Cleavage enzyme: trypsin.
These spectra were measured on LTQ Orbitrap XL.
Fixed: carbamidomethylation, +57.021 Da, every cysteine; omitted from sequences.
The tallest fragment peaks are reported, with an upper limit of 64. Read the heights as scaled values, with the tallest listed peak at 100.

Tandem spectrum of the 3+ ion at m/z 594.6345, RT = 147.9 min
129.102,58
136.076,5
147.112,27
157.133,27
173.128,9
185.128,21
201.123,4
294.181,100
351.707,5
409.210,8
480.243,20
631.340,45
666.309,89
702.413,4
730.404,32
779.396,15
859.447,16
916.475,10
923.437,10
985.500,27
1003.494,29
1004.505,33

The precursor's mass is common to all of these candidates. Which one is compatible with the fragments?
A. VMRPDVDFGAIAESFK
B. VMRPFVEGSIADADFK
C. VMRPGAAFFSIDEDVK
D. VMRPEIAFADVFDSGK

B - VMRPFVEGSIADADFK. b and y ions with a match: 2 for A, 12 for B, 1 for C and 1 for D.

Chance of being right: 99%
Interpreted peaks: 294.181: y2 | 666.309: y6 | 129.102: y1-H2O | 631.340: b5 | 1004.505: b9 iso1 | 730.404: b6 | 1003.494: b9 | 985.500: b9-H2O | 147.112: y1 | 157.133: IA-CO internal | 185.128: IA internal | 480.243: y4 | 859.447: b7 | 779.396: y7 | 916.475: b8 | 923.437: y9 | 173.128: SI-CO internal | 409.210: y3 | 201.123: SI internal | 702.413: a6